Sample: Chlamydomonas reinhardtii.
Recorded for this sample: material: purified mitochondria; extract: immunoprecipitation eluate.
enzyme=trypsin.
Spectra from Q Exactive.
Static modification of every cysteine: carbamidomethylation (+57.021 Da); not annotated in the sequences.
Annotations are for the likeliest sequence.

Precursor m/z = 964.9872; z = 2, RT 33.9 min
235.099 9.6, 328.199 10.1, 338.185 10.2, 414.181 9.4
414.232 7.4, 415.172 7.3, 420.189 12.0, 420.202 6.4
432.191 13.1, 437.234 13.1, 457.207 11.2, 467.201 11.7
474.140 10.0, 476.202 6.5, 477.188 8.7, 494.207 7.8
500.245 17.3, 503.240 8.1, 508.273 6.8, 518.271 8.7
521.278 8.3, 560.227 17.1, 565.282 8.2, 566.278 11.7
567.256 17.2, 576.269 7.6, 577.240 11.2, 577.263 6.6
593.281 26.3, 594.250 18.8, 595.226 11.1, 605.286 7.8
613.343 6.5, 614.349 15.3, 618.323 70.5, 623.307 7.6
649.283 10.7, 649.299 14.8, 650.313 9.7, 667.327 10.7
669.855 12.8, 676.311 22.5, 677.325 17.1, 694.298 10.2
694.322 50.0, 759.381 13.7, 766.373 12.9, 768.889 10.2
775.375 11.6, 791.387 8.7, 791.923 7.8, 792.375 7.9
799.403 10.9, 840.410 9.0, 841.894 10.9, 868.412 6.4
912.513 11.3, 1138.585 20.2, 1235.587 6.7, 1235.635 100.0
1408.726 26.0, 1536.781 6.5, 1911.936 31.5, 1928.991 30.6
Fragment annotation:
y12 1235.64
y12++ 618.32
b6 694.32
b5 593.28
b6-H2O 676.31
y11 1138.59
y15-H2O++ 759.38
y8 799.40
y3-NH3 328.20
b7 791.39
y10++ 521.28
a5 565.28
internal PPEIAD 623.31
internal PPEIA 508.27
y6 613.34
Peptide: MYVQATPPEIADGNPGLR, 0.90
Formula: C84H133N23O27S | Monoisotopic mass: 1927.9462 Da | Precursor mass error: +7.1 ppm | Intensity explained: 39% | Backbone bonds with an ion: 6 of 17 | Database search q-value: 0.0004 | Protein's organism: Chlamydomonas reinhardtii | Order not shown by the fragments: M1-A5, E9-I10, A11-D12, G13-R18